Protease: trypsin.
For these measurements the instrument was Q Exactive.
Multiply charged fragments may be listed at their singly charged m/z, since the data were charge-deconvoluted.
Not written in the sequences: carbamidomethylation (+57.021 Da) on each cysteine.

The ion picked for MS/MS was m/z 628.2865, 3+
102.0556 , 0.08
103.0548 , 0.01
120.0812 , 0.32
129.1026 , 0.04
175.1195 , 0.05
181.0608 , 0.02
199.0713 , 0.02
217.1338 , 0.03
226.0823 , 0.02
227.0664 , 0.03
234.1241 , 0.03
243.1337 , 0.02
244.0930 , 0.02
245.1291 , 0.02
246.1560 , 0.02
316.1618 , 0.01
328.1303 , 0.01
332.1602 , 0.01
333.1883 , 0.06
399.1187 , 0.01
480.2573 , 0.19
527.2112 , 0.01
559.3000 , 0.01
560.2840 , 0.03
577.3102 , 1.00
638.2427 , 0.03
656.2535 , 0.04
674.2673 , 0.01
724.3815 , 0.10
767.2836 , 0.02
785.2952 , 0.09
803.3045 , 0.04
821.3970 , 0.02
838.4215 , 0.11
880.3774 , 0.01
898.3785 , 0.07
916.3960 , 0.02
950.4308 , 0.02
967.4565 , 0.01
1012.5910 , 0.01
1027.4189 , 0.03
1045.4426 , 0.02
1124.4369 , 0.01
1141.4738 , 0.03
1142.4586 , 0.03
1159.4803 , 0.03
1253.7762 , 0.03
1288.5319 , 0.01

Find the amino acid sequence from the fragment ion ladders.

Precursor m/z 628.2865 at 3+ works out to 1881.838 Da neutral mass.

Series: y; read from: C-terminus; start: water plus a proton (19.018):
y1 175.1195: +156.1017 = R
y2 246.1560: +71.0365 = A
y3 333.1883: +87.0323 = S
y4 480.2573: +147.0690 = F
y5 577.3102: +97.0529 = P
y6 724.3815: +147.0713 = F
y7 838.4215: +114.0400 = N
y8 967.4565: +129.0350 = E
From the end of the y ladder to the whole peptide (MH+): 915.39 = a stretch that the mass alone does not identify

b series, N-terminal residue first, counted from a proton (1.007):
b(n) 674.2673: +673.2600 = a stretch that the mass alone does not identify
b(n) 803.3045: +129.0372 = E
b(n) 916.3960: +113.0915 = L/I
b(n) 1045.4426: +129.0466 = E
b(n) 1159.4803: +114.0377 = N

Result: [673.2600 Da]ELENFPFSAR, incomplete where a mass is shown. Leu and Ile weigh the same, so both are written L.

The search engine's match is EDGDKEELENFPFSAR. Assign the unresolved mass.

EDGDKE weighs 673.255, for the gap of 673.2600.
Total: 1881.838 Da calculated, 1881.838 Da from the precursor.

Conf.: secure
Assigned peaks: 102.0556 [a1+] | 120.0812 [immonium F] | 175.1195 [y1+] | 217.1338 [internal FP-CO] | 226.0823 [internal EN-H2O] | 227.0664 [b2-H2O+] | 243.1337 [internal EL] | 244.0930 [internal EN] | 245.1291 [internal FP] | 246.1560 [y2+] | 316.1618 [y3-NH3+] | 332.1602 [internal PFS] | 333.1883 [y3+] | 399.1187 [b4-H2O+] | 480.2573 [y4+] | 527.2112 [b5-H2O+] | 559.3000 [y5-H2O+] | 560.2840 [y5-NH3+] | 577.3102 [y5+] | 656.2535 [b6-H2O+] | 674.2673 [b6+] | 724.3815 [y6+] | 785.2952 [b7-H2O+] | 803.3045 [b7+] | 821.3970 [y7-NH3+] | 838.4215 [y7+] | 898.3785 [b8-H2O+] | 916.3960 [b8+] | 950.4308 [y8-NH3+] | 967.4565 [y8+] | 1027.4189 [b9-H2O+] | 1045.4426 [b9+] | 1141.4738 [b10-H2O+] | 1142.4586 [b10-NH3+] | 1159.4803 [b10+] | 1288.5319 [b11-H2O+]